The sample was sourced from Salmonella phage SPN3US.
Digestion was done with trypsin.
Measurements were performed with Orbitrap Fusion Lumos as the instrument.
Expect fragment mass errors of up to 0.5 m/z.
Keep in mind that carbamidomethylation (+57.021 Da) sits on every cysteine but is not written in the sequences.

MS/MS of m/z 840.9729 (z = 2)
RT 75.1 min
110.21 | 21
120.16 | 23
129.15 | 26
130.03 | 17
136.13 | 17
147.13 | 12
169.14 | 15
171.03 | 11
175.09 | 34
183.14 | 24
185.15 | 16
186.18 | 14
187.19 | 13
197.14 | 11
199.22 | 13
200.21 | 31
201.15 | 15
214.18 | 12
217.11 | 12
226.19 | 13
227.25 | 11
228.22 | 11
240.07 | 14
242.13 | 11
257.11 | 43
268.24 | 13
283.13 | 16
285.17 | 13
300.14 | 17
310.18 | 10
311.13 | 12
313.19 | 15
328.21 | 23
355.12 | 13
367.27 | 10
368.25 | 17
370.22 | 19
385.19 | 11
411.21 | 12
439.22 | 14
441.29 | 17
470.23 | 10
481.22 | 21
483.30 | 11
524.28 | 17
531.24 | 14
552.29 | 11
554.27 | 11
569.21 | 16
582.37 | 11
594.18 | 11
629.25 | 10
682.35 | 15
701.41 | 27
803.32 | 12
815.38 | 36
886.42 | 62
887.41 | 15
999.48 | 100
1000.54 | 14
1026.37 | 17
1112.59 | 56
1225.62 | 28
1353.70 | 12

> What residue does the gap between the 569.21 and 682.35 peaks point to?
The two peaks differ by 113.14; this matches leucine or isoleucine (L/I), residue mass 113.08.

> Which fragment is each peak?
y1 +R at 175.09, y4 +NLE at 531.24, y6 +GL at 701.41, y7 +N at 815.38, y8 +A at 886.42, y9 +L at 999.48, y10 +I at 1112.59, y11 +L at 1225.62, y12 +Q at 1353.70, b2 +AQ at 200.21, b3 +G at 257.11, b4 +A at 328.21, b6 +QL at 569.21, b7 +I at 682.35, b3-NH3 at 240.07, b4-H2O at 310.18, b4-NH3 at 311.13, b5-NH3 at 439.22, b6-NH3 at 552.29, a4 at 300.14, y8+i at 887.41, y9+i at 1000.54

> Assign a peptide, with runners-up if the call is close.
AQGAQLILANGLNLER - confident

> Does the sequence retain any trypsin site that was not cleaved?
It has none.

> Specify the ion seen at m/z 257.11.
The ion b3 accounts for m/z 257.11: the first 3 residues (AQG), charge 1+.

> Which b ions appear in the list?
b2, b3, b4, b6 and b7.